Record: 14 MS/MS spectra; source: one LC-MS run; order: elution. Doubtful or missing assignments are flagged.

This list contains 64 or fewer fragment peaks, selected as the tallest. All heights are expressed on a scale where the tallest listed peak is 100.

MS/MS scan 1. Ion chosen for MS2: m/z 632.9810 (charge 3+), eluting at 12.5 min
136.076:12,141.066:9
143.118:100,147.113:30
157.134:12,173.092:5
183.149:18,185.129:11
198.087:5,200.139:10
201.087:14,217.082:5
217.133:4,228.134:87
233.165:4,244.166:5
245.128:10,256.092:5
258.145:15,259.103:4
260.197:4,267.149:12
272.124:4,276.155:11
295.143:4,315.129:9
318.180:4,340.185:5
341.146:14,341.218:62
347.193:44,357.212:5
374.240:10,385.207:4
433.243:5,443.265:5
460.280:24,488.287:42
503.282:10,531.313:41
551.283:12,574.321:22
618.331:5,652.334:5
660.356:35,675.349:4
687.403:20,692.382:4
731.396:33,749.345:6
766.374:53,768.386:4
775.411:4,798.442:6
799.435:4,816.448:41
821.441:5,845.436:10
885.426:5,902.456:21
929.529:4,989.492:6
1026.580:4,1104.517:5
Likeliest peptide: [Carbamidomethyl]-IGIFFGTDSGNAEAIAEK (75%)
Fragment assignments:
* 143.12 = a1
* 147.11 = y1
* 157.13 = int(AI-CO)
* 173.09 = int(AE-CO)
* 185.13 = int(AI)
* 200.14 = a2
* 201.09 = int(AE)
* 217.08 = int(TD)
* 228.13 = b2
* 258.15 = y2-H2O
* 259.10 = int(SGN)
* 267.15 = int(FF-CO)
* 272.12 = int(AEA)
* 276.16 = y2
* 295.14 = int(FF)
* 315.13 = int(NAE)
* 318.18 = int(GIF)
* 341.22 = b3
* 347.19 = y3
* 385.21 = int(AEAI)
* 460.28 = y4
* 488.29 = b4
* 531.31 = y5
* 660.36 = y6
* 692.38 = b6
* 731.40 = y7
* 775.41 = b7-H2O
* 845.44 = y8
* 885.43 = y9-NH3
* 902.46 = y9
* 989.49 = y10
* 1104.52 = y11

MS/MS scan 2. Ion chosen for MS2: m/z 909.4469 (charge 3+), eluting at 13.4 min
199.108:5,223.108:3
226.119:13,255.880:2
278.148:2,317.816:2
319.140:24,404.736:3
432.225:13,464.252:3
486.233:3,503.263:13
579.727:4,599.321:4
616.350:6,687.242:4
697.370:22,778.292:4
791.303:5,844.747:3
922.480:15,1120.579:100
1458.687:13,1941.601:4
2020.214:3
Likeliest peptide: [Carbamidomethyl]-GGFIALSQM[Oxidation]GDANASIPTPQPVYYR (35%)
Fragment assignments:
* 199.11 = int(PT)
* 226.12 = int(PQ)
* 319.14 = b3
* 432.23 = b4
* 503.26 = b5
* 616.35 = b6
* 697.37 = y5
* 922.48 = y7
* 1120.58 = y9

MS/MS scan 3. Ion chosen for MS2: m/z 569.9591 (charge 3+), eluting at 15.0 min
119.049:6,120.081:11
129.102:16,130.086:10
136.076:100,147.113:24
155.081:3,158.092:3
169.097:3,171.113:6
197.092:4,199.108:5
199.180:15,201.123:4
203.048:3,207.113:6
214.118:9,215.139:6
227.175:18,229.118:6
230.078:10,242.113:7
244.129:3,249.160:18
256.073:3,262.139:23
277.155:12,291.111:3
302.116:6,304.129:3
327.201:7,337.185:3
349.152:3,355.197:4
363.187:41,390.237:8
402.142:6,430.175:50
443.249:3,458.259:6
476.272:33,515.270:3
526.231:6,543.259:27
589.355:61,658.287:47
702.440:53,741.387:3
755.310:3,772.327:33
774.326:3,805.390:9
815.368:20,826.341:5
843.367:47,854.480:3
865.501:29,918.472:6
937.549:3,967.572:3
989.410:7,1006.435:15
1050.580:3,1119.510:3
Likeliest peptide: M[Oxidation]T[Dehydrated]AQLDNAYILLTDK (85%)
Fragment assignments:
* 129.10 = y1-H2O
* 130.09 = y1-NH3
* 136.08 = imm(Y)
* 147.11 = y1
* 155.08 = int(T[Dehydrated]A)
* 199.18 = int(IL-CO)
* 201.12 = int(LD-CO)
* 215.14 = int(LT)
* 227.18 = int(IL)
* 229.12 = int(LD)
* 230.08 = int(DN)
* 244.13 = y2-H2O
* 249.16 = int(YI-CO)
* 262.14 = y2
* 277.16 = int(YI)
* 302.12 = b3
* 349.15 = int(NAY)
* 363.19 = y3
* 390.24 = int(YIL)
* 430.18 = b4
* 443.25 = int(LLTD)
* 458.26 = y4-H2O
* 476.27 = y4
* 526.23 = b5-NH3
* 543.26 = b5
* 589.36 = y5
* 658.29 = b6
* 702.44 = y6
* 772.33 = b7
* 815.37 = a8
* 826.34 = b8-NH3
* 843.37 = b8
* 865.50 = y7
* 989.41 = b9-NH3
* 1006.44 = b9
* 1050.58 = y9
* 1119.51 = b10

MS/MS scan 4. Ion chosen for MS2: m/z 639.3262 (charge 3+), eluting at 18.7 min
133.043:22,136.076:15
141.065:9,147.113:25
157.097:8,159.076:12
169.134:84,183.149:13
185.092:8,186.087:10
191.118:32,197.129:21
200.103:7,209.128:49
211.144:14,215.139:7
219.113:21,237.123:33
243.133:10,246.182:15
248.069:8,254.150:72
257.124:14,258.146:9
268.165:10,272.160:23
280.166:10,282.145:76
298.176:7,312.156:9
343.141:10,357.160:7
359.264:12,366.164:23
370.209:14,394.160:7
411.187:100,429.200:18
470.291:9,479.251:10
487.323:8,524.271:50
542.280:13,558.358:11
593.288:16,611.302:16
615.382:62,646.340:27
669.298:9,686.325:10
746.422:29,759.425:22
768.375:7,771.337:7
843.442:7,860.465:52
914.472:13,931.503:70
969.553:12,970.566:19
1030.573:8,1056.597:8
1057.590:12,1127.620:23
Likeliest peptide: E[Carbamidomethyl]IELSC[Carbamidomethyl]PVANMGAQLVK (30%); or EIE[Carbamidomethyl]LSC[Carbamidomethyl]PVANMGAQLVK (25%); or [Carbamidomethyl]-EIELSC[Carbamidomethyl]PVANMGAQLVK (10%)
Fragment assignments, taking the likeliest candidate:
* 133.04 = imm(C(cam))
* 147.11 = y1
* 159.08 = a1
* 169.13 = int(PV-CO)
* 186.09 = int(AN)
* 197.13 = int(PV)
* 200.10 = int(AQ)
* 215.14 = int(IE-CO)
* 243.13 = int(IE)
* 246.18 = y2
* 248.07 = int(SC[Carbamidomethyl])
* 257.12 = int(GAQ)
* 268.17 = int(PVA)
* 272.16 = a2
* 282.15 = b2-H2O
* 357.16 = int(C[Carbamidomethyl]PV)
* 359.26 = y3
* 370.21 = int(GAQL)
* 411.19 = b3-H2O
* 429.20 = b3
* 487.32 = y4
* 524.27 = b4-H2O
* 542.28 = b4
* 558.36 = y5
* 611.30 = b5-H2O
* 615.38 = y6
* 746.42 = y7
* 771.34 = b6-H2O
* 843.44 = y8-NH3
* 860.47 = y8
* 914.47 = y9-NH3
* 931.50 = y9
* 1030.57 = y10
* 1127.62 = y11

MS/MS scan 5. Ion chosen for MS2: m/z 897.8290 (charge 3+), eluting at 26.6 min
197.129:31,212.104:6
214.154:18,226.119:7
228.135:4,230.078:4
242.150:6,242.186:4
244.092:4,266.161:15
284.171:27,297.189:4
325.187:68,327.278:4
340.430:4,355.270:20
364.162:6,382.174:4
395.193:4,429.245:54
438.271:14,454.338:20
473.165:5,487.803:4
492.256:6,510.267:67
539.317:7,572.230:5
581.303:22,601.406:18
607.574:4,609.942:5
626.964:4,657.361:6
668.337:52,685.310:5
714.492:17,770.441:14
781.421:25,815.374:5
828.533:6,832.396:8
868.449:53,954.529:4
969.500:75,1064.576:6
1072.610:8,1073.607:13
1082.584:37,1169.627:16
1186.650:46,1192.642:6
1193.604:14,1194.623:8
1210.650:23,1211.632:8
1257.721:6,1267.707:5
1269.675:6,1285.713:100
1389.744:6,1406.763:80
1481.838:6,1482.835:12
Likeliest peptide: KLIVFLNEN[Deamidated]NVPVQLTSISAPEHK (70%); or KLIVFLNENN[Deamidated]VPVQLTSISAPEHK (20%); or KLIVFLN[Deamidated]ENNVPVQLTSISAPEHK (5%)
Fragment assignments, taking the likeliest candidate:
* 197.13 = int(VP)
* 214.15 = int(QL-CO)
* 228.14 = int(LN)
* 230.08 = int(N[Deamidated]N)
* 242.15 = int(QL)
* 242.19 = b2
* 244.09 = int(NE)
* 266.16 = y2-H2O
* 284.17 = y2
* 325.19 = int(PVQ)
* 327.28 = a3
* 355.27 = b3
* 364.16 = int(PEH)
* 438.27 = int(PVQL)
* 454.34 = b4
* 473.17 = int(NEN[Deamidated]N)
* 492.26 = y4-H2O
* 510.27 = y4
* 539.32 = int(PVQLT)
* 581.30 = y5
* 601.41 = b5
* 668.34 = y6
* 714.49 = b6
* 781.42 = y7
* 828.53 = b7
* 868.45 = y8
* 969.50 = y9
* 1064.58 = y10-H2O
* 1072.61 = b9
* 1082.58 = y10
* 1169.63 = b10-NH3
* 1186.65 = b10
* 1192.64 = y11-H2O
* 1210.65 = y11
* 1257.72 = a11
* 1267.71 = b11-H2O
* 1285.71 = b11
* 1389.74 = y13-NH3
* 1406.76 = y13
* 1481.84 = b13

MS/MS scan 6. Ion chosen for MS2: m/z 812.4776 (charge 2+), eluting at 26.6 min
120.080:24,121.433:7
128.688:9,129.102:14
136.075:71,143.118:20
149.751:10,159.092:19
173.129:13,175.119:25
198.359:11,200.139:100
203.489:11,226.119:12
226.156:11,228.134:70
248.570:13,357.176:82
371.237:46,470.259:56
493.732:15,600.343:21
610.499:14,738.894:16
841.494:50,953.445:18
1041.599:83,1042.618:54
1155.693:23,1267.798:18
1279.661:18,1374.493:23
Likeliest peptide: [Carbamidomethyl]-AVELLSLQLTQPVR (70%)
Fragment assignments:
* 175.12 = y1
* 200.14 = a2
* 226.12 = int(QP)
* 228.13 = b2
* 357.18 = b3
* 371.24 = y3
* 470.26 = b4
* 600.34 = y5
* 841.49 = y7
* 1041.60 = y9

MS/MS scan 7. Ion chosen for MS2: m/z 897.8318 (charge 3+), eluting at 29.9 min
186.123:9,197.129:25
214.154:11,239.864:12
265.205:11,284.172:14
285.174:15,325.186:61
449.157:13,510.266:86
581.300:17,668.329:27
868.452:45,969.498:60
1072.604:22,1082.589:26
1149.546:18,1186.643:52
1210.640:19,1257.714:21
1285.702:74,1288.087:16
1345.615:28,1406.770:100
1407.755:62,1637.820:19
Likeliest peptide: KLIVFLNEN[Deamidated]NVPVQLTSISAPEHK (50%); or KLIVFLN[Deamidated]ENNVPVQLTSISAPEHK (30%); or KLIVFLNENN[Deamidated]VPVQLTSISAPEHK (5%)
Fragment assignments, taking the likeliest candidate:
* 197.13 = int(VP)
* 284.17 = y2
* 325.19 = int(PVQ)
* 510.27 = y4
* 581.30 = y5
* 668.33 = y6
* 868.45 = y8
* 969.50 = y9
* 1072.60 = b9
* 1082.59 = y10
* 1186.64 = b10
* 1210.64 = y11
* 1257.71 = a11
* 1285.70 = b11
* 1406.77 = y13

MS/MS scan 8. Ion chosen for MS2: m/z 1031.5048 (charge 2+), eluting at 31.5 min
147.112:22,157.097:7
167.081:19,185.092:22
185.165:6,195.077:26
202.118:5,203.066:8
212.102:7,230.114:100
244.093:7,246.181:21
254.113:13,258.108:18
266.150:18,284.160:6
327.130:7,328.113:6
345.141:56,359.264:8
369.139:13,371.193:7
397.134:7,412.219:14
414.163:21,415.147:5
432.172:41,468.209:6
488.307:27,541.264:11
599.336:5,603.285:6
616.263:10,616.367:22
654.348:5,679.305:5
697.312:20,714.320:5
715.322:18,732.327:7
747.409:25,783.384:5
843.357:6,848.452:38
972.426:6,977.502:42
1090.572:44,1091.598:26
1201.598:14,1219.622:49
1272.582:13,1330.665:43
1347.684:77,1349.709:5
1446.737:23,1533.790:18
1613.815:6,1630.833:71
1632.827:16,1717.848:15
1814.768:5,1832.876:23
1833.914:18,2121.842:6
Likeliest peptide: TQDSPSVQELETMQELVK (75%)
Fragment assignments:
* 147.11 = y1
* 157.10 = int(SP-CO)
* 167.08 = int(SP-H2O)
* 185.09 = int(SP)
* 202.12 = a2
* 203.07 = int(DS)
* 212.10 = b2-H2O
* 230.11 = b2
* 244.09 = int(QD)
* 246.18 = y2
* 258.11 = int(QE)
* 266.15 = int(PSV-H2O)
* 284.16 = int(PSV)
* 327.13 = b3-H2O
* 328.11 = b3-NH3
* 345.14 = b3
* 359.26 = y3
* 371.19 = int(QEL)
* 412.22 = int(PSVQ)
* 414.16 = b4-H2O
* 415.15 = b4-NH3
* 432.17 = b4
* 488.31 = y4
* 541.26 = int(PSVQE)
* 599.34 = y5-NH3
* 616.26 = b6
* 616.37 = y5
* 654.35 = int(PSVQEL)
* 697.31 = b7-H2O
* 715.32 = b7
* 747.41 = y6
* 848.45 = y7
* 972.43 = b9
* 977.50 = y8
* 1090.57 = y9
* 1201.60 = y10-H2O
* 1219.62 = y10
* 1330.67 = y11-NH3
* 1347.68 = y11
* 1446.74 = y12
* 1533.79 = y13
* 1613.82 = y14-NH3
* 1630.83 = y14
* 1717.85 = y15
* 1832.88 = y16

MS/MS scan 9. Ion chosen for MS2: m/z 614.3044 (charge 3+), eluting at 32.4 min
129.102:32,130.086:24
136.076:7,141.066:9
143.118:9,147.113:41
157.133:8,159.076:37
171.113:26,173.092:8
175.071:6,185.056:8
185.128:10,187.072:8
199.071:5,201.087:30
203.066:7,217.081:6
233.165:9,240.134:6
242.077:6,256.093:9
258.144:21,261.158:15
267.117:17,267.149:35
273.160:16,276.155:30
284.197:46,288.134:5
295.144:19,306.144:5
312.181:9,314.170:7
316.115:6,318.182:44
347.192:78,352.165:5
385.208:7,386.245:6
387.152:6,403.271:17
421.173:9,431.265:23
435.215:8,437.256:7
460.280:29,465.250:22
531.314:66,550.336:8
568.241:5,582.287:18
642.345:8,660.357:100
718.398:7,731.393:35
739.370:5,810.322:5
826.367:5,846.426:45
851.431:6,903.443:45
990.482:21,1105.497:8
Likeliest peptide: IGIFFGTDSGN[Deamidated]AEAIAEK (99%)
Fragment assignments:
* 129.10 = y1-H2O
* 130.09 = y1-NH3
* 141.07 = int(GT-H2O)
* 143.12 = a2
* 147.11 = y1
* 157.13 = int(AI-CO)
* 159.08 = int(GT)
* 171.11 = b2
* 173.09 = int(AE-CO)
* 175.07 = int(DS-CO)
* 185.06 = int(DS-H2O)
* 185.13 = int(AI)
* 187.07 = int(N[Deamidated]A)
* 199.07 = int(TD-H2O)
* 201.09 = int(AE)
* 203.07 = int(DS)
* 217.08 = int(TD)
* 233.17 = int(IF-CO)
* 258.14 = y2-H2O
* 261.16 = int(IF)
* 267.15 = int(FF-CO)
* 276.16 = y2
* 284.20 = b3
* 288.13 = int(FGT-H2O)
* 295.14 = int(FF)
* 306.14 = int(FGT)
* 314.17 = int(EAI)
* 316.12 = int(N[Deamidated]AE)
* 318.18 = int(GIF)
* 347.19 = y3
* 352.17 = int(FFG)
* 385.21 = int(AEAI)
* 387.15 = int(N[Deamidated]AEA)
* 403.27 = a4
* 421.17 = int(FGTD)
* 431.27 = b4
* 460.28 = y4
* 465.25 = int(GIFF)
* 531.31 = y5
* 642.35 = y6-H2O
* 660.36 = y6
* 718.40 = b7-H2O
* 731.39 = y7
* 846.43 = y8
* 851.43 = b8
* 903.44 = y9
* 990.48 = y10
* 1105.50 = y11

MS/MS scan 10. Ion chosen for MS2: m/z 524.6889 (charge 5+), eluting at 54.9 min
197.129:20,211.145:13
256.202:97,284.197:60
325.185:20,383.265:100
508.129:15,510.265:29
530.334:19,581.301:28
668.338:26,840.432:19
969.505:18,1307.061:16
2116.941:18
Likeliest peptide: [Carbamidomethyl]-LIVFLNENNVPVQLTSISAPEHK (40%)
Fragment assignments:
* 197.13 = int(VP)
* 256.20 = a2
* 284.20 = b2
* 325.19 = int(PVQ)
* 383.27 = b3
* 510.27 = y4
* 530.33 = b4
* 581.30 = y5
* 668.34 = y6
* 969.51 = y9

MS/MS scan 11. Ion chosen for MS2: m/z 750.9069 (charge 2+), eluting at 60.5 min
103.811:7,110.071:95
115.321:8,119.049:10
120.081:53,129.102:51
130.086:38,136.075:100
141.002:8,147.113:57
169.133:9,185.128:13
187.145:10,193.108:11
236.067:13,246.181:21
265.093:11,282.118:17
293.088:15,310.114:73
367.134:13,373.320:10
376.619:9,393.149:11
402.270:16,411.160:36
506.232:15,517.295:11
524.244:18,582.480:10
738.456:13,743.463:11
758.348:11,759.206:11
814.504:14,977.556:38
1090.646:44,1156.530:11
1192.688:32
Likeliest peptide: [Carbamidomethyl]-DHTLYALIDGVVK (35%); or DH[Carbamidomethyl]TLYALIDGVVK (30%); or D[Carbamidomethyl]HTLYALIDGVVK (5%)
Fragment assignments, taking the likeliest candidate:
* 110.07 = imm(H)
* 129.10 = y1-H2O
* 130.09 = y1-NH3
* 136.08 = imm(Y)
* 147.11 = y1
* 185.13 = int(AL)
* 246.18 = y2
* 282.12 = a2
* 310.11 = b2
* 393.15 = b3-H2O
* 402.27 = y4
* 411.16 = b3
* 506.23 = b4-H2O
* 517.30 = y5
* 524.24 = b4
* 743.46 = y7
* 758.35 = b6
* 814.50 = y8
* 977.56 = y9
* 1090.65 = y10

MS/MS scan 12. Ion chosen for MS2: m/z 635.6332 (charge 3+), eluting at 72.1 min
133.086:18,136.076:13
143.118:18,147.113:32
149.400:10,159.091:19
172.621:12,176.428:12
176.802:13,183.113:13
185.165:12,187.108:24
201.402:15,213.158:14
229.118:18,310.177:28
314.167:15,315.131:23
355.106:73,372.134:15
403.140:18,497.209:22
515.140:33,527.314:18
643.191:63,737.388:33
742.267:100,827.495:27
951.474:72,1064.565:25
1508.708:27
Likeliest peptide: C[Carbamidomethyl]PN[Ammonia-loss]C[Carbamidomethyl]QVVIDVNEALYK (50%); or C[Carbamidomethyl]PNC[Carbamidomethyl]Q[Ammonia-loss]VVIDVNEALYK (20%)
Fragment assignments, taking the likeliest candidate:
* 136.08 = imm(Y)
* 147.11 = y1
* 185.17 = int(VI-CO)
* 213.16 = int(VI)
* 229.12 = int(ID)
* 310.18 = y2
* 315.13 = int(NEA)
* 355.11 = b3
* 515.14 = b4
* 643.19 = b5
* 737.39 = y6
* 742.27 = b6
* 951.47 = y8
* 1064.57 = y9

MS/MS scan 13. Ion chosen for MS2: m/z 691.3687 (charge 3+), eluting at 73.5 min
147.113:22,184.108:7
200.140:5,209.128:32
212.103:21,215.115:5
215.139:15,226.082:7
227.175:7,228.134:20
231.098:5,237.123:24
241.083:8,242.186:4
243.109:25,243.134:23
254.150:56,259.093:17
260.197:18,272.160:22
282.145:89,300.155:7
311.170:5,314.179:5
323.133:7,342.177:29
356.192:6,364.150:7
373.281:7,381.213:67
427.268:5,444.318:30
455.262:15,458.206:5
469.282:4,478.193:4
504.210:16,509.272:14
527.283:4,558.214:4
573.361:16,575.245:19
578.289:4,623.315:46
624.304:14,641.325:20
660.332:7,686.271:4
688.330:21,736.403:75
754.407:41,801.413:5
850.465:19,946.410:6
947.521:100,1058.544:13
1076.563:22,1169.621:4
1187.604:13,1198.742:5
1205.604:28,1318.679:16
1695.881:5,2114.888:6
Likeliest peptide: E[Carbamidomethyl]IVQNILEEPNYEALLK (40%); or [Carbamidomethyl]-EIVQNILEEPNYEALLK (20%)
Fragment assignments, taking the likeliest candidate:
* 147.11 = y1
* 184.11 = int(PN-CO)
* 200.14 = int(VQ-CO)
* 212.10 = int(PN)
* 215.12 = int(QN-CO)
* 215.14 = int(LE-CO)
* 227.18 = int(IL)
* 228.13 = int(VQ)
* 231.10 = int(EE-CO)
* 241.08 = int(EE-H2O)
* 242.19 = y2-H2O
* 243.11 = int(QN)
* 243.13 = int(LE)
* 259.09 = int(EE)
* 260.20 = y2
* 272.16 = a2
* 282.15 = b2-H2O
* 300.16 = b2
* 342.18 = int(VQN)
* 356.19 = int(QNI)
* 364.15 = int(YEA)
* 373.28 = y3
* 381.21 = b3-H2O
* 444.32 = y4
* 455.26 = int(IVQN)
* 478.19 = int(NYEA)
* 504.21 = int(EPNY)
* 509.27 = b4-H2O
* 527.28 = b4
* 573.36 = y5
* 575.25 = int(PNYEA)
* 623.32 = b5-H2O
* 624.30 = b5-NH3
* 641.33 = b5
* 688.33 = int(PNYEAL)
* 736.40 = b6-H2O
* 754.41 = b6
* 850.47 = y7
* 947.52 = y8
* 1058.54 = y9-H2O
* 1076.56 = y9
* 1187.60 = y10-H2O
* 1205.60 = y10
* 1318.68 = y11

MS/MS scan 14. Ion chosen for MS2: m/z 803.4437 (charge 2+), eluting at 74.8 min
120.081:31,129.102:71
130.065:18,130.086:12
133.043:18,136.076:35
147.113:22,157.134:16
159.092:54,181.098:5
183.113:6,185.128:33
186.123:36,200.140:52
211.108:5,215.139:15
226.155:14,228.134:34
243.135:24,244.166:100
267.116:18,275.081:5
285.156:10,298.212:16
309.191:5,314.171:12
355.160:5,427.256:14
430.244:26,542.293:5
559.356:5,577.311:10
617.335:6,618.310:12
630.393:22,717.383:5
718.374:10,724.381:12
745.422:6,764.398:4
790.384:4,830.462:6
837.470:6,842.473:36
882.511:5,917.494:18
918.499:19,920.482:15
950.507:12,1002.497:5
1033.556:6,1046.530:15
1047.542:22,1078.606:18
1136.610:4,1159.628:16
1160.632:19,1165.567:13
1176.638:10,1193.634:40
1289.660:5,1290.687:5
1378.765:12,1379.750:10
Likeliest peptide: NLGKS[Formyl]GAILFFWPK (90%)
Fragment assignments:
* 120.08 = imm(F)
* 129.10 = y1-H2O
* 130.09 = y1-NH3
* 147.11 = y1
* 157.13 = int(AI-CO)
* 159.09 = imm(W)
* 185.13 = int(AI)
* 186.12 = int(GK)
* 200.14 = a2
* 211.11 = b2-NH3
* 226.16 = y2-H2O
* 228.13 = b2
* 244.17 = y2
* 285.16 = b3
* 298.21 = int(AIL)
* 430.24 = y3
* 577.31 = y4
* 724.38 = y5
* 837.47 = y6
* 882.51 = b9
* 1078.61 = y9
* 1159.63 = b11-NH3
* 1160.63 = b11-NH3 13C
* 1176.64 = b11
* 1193.63 = y10
* 1378.77 = y12

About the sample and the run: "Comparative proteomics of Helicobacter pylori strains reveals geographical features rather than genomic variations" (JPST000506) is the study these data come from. Protease for the digest: trypsin.